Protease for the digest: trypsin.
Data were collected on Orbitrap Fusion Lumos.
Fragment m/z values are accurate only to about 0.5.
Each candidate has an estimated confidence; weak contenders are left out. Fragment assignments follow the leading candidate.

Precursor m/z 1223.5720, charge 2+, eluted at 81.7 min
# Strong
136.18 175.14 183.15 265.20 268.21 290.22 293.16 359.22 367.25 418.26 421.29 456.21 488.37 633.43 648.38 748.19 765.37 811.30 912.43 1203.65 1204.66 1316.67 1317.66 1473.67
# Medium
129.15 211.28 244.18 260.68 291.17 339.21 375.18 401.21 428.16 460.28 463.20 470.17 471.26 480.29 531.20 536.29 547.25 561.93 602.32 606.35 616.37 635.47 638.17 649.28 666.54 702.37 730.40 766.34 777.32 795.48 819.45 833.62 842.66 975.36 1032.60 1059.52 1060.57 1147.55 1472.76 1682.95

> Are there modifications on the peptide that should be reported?
The answer is no.

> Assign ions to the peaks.
175.14 y1
265.20 a2
290.22 y2
293.16 b2
401.21 y3-NH3
418.26 y3
421.29 b3
536.29 b4
547.25 y4
602.32 y10++
648.38 y5
811.30 y6
912.43 y7
1059.52 y8
1203.65 y10
1204.66 y10 isotope
1316.67 y11
1472.76 y13
1682.95 y15

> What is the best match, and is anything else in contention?
YEQDNNPLGVIGSFTYTEKDR (90%)

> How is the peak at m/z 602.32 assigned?
m/z 602.32: y10++, the last 10 residues (GSFTYTEKDR), charge 2+.